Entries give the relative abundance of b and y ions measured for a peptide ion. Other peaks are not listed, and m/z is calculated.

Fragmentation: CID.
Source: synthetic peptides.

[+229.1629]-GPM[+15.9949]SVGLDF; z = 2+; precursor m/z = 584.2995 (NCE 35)
166.086: 0.02 (y1)
281.113: 0.57 (y2)
287.192: 0.02 (b1)
394.197: 0.05 (y3)
451.219: 0.43 (y4)
531.280: 0.15 (b3)
550.287: 0.10 (y5)
618.312: 0.10 (b4)
637.319: 0.05 (y6)
717.380: 0.86 (b5)
774.402: 0.32 (b6)
887.486: 1.00 (b7)
1002.513: 0.27 (b8)

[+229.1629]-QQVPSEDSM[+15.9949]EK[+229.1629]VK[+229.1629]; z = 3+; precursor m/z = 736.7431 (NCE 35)
416.805: 0.20 (y3++)
486.287: 0.40 (b2)
585.356: 0.60 (b3)
598.360: 1.00 (y6++)
812.437: 0.80 (y10++)
916.977: 0.40 (b12++)
1013.510: 0.80 (b7)

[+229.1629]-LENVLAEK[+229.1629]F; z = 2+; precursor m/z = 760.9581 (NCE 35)
343.254: 0.21 (b1)
472.297: 0.33 (b2)
523.344: 0.47 (y2)
586.340: 0.37 (b3)
652.387: 0.24 (y3)
678.419: 1.00 (b8++)
685.408: 0.51 (b4)
723.424: 0.49 (y4)
798.492: 0.40 (b5)
836.508: 0.60 (y5)
869.529: 0.27 (b6)
935.576: 0.19 (y6)
998.572: 0.42 (b7)
1049.619: 0.42 (y7)
1178.662: 0.29 (y8)

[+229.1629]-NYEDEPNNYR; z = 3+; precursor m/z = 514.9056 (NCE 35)
175.119: 0.10 (y1)
226.616: 0.05 (y3++)
283.638: 0.01 (y4++)
332.164: 0.63 (y5++)
338.182: 0.15 (y2)
344.213: 0.02 (b1)
396.685: 0.06 (y6++)
452.225: 0.13 (y3)
454.199: 0.06 (y7++)
507.276: 0.50 (b2)
566.268: 0.12 (y4)
600.252: 0.04 (y9++)
636.319: 0.15 (b3)
663.321: 1.00 (y5)
751.346: 0.08 (b4)
792.363: 0.18 (y6)
880.389: 0.22 (b5)
907.390: 0.25 (y7)
1036.433: 0.02 (y8)

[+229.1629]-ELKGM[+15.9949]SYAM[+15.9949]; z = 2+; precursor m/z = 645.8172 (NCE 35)
237.090: 0.72 (y2)
400.154: 0.26 (y3)
402.728: 0.02 (b5++)
410.172: 0.10 (y7++)
466.714: 0.02 (y8++)
472.297: 0.04 (b2)
487.186: 0.34 (y4)
527.776: 0.10 (b7++)
563.294: 1.00 (b8++)
600.392: 0.58 (b3)
634.221: 0.04 (y5)
657.413: 0.06 (b4)
691.243: 0.36 (y6)
804.449: 0.34 (b5)
891.481: 0.24 (b6)
1054.544: 0.64 (b7)
1125.581: 0.40 (b8)

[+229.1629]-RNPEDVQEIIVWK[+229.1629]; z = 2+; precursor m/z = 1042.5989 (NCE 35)
376.276: 0.11 (y1)
386.271: 0.02 (b1)
500.314: 0.07 (b2)
562.355: 0.31 (y2)
599.307: 0.03 (b8++)
655.849: 0.07 (b9++)
661.423: 0.27 (y3)
712.391: 0.05 (b10++)
726.410: 0.10 (b4)
744.419: 0.03 (y10++)
761.925: 0.07 (b11++)
774.508: 0.13 (y4)
841.437: 1.00 (b5)
854.965: 0.03 (b12++)
887.592: 0.15 (y5)
940.505: 0.04 (b6)
1016.634: 0.05 (y6)
1068.564: 0.05 (b7)
1144.693: 0.06 (y7)
1197.606: 0.10 (b8)
1243.761: 0.68 (y8)
1310.690: 0.06 (b9)
1358.788: 0.08 (y9)
1423.774: 0.19 (b10)
1522.843: 0.18 (b11)
1584.883: 0.09 (y11)
1698.926: 0.02 (y12)
1708.922: 0.06 (b12)

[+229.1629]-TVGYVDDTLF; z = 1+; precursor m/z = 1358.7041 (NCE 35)
430.286: 0.12 (b2)
487.308: 0.18 (b3)
650.371: 0.35 (b4)
749.440: 0.29 (b5)
864.466: 0.76 (b6)
979.493: 1.00 (b7)
1028.494: 0.06 (y9)
1080.541: 0.35 (b8)
1193.625: 0.41 (b9)

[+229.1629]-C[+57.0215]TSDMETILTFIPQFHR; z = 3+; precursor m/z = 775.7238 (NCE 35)
230.127: 0.06 (y3++)
312.178: 0.01 (y2)
342.682: 0.15 (y5++)
399.224: 0.02 (y6++)
459.246: 0.05 (y3)
472.759: 0.03 (y7++)
491.249: 0.02 (b2)
523.283: 0.05 (y8++)
578.281: 0.03 (b3)
579.825: 0.04 (y9++)
587.305: 0.05 (y4)
636.367: 0.04 (y10++)
684.358: 1.00 (y5)
686.890: 0.24 (y11++)
693.307: 0.10 (b4)
751.412: 0.06 (y12++)
797.442: 0.26 (y6)
816.932: 0.02 (y13++)
824.348: 0.07 (b5)
917.961: 0.06 (y15++)
944.510: 0.28 (y7)
953.391: 0.15 (b6)
1045.558: 0.26 (y8)
1054.438: 0.17 (b7)
1076.026: 0.03 (b16++)
1158.642: 0.12 (y9)
1167.522: 0.09 (b8)
1280.606: 0.05 (b9)
1381.654: 0.01 (b10)
1641.807: 0.01 (b12)

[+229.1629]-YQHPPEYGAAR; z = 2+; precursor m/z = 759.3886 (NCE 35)
374.215: 0.01 (y4)
393.234: 0.16 (b1)
430.717: 0.02 (y8++)
491.253: 0.02 (b6++)
499.246: 0.01 (y9++)
521.292: 0.32 (b2)
537.278: 0.32 (y5)
563.275: 0.02 (y10++)
572.785: 0.05 (b7++)
601.296: 0.07 (b8++)
636.814: 0.05 (b9++)
658.351: 0.64 (b3)
666.321: 0.07 (y6)
672.333: 0.11 (b10++)
763.373: 0.02 (y7)
860.426: 1.00 (y8)
981.499: 0.16 (b6)
997.485: 0.24 (y9)
1125.544: 0.07 (y10)
1144.562: 0.02 (b7)
1272.621: 0.02 (b9)
1343.658: 0.06 (b10)